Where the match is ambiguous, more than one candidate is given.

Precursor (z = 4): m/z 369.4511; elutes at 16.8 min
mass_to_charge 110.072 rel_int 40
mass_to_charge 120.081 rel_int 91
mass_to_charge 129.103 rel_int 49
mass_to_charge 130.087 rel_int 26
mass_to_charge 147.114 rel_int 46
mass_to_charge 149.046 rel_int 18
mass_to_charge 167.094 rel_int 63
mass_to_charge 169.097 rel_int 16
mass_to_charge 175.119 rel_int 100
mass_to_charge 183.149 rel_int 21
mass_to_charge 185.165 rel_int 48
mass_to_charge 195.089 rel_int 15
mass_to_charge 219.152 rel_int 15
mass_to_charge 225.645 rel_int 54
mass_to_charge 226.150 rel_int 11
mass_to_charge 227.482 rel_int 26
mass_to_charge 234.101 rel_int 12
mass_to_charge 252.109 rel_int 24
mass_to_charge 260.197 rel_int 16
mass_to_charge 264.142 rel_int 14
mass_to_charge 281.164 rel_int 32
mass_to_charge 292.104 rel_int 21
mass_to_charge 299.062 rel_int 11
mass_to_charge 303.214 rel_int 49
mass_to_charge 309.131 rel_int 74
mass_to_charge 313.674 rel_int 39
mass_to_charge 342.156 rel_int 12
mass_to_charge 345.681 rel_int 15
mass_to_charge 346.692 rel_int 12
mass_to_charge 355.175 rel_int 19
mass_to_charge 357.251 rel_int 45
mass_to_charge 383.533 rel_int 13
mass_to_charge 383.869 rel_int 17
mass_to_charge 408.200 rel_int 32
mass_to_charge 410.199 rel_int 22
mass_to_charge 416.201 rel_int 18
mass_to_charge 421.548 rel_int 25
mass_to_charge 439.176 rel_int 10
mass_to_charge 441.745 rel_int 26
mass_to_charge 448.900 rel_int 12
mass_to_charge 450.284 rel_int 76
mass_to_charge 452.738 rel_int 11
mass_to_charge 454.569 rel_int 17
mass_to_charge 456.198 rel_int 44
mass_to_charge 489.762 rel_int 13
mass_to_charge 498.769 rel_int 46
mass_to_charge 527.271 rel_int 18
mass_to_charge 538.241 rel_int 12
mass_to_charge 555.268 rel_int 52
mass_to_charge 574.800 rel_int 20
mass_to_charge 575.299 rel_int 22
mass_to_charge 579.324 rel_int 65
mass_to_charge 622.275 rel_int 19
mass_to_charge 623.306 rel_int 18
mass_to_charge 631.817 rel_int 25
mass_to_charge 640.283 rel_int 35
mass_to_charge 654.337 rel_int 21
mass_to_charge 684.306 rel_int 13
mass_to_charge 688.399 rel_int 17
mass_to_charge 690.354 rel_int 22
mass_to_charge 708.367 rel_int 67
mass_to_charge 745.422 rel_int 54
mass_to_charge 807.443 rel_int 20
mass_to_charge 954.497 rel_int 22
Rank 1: LVNH(+57.02)FVEEFKR
Reliability: 0.80
Next best: (+57.02)-LVNHFVEEFKR, 0.05
From protein: Heat shock 70 kDa protein 1A (HSPA1A, P0DMV8)
Protein positions: 237-247
Taxon: Homo sapiens
Peak annotations (first sequence): 175.119 = y_1; 120.081 = imm(F); 450.284 = y_3; 309.131 = internal-NH(+57.02); 708.367 = y_5; 579.324 = y_4; 225.645 = y_3^2+; 555.268 = internal-VNH(+57.02)F; 303.214 = y_2; 185.165 = a_2; 456.198 = internal-NH(+57.02)F; 110.072 = imm(H); 281.164 = y_4-18^2+; 408.200 = internal-VNH(+57.02); 421.548 = y_9^3+; 631.817 = y_9^2+; 575.299 = y_8^2+ 13C; 954.497 = y_7; 690.354 = y_5-18; 807.443 = y_6; 574.800 = y_8^2+; 623.306 = y_9-17^2+; 454.569 = y_10^3+; 383.869 = y_8^3+ 13C; 345.681 = y_5-18^2+; 383.533 = y_8^3+; 342.156 = internal-H(+57.02)F

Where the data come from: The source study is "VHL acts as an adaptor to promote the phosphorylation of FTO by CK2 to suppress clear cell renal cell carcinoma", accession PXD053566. The sample comes from Homo sapiens. The digestion used trypsin. Setup: Q Exactive HF, HCD.